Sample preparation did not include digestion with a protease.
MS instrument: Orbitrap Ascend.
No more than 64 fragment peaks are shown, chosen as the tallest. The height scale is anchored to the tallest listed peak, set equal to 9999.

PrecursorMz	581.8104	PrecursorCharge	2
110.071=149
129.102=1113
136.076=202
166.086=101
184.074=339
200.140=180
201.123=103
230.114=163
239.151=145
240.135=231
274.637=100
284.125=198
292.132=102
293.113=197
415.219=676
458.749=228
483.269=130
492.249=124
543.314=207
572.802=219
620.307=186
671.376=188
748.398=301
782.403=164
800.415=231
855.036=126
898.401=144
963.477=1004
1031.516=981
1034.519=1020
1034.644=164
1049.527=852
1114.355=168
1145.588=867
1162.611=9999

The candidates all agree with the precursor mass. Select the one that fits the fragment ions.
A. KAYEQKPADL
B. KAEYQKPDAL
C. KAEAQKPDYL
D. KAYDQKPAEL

Selected: A, KAYEQKPADL.

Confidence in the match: high, 99%
Assignments:
ion	m/z
imm. Y	136.076
b2	200.140
int PAD	284.125
y4	415.219
b8++	458.749
b4	492.249
y5	543.314
prec-H2O++	572.802
b5	620.307
y6	671.376
b6	748.398
y7-H2O	782.403
y7	800.415
y8	963.477
b9	1031.516
y9	1034.519
prec	1162.611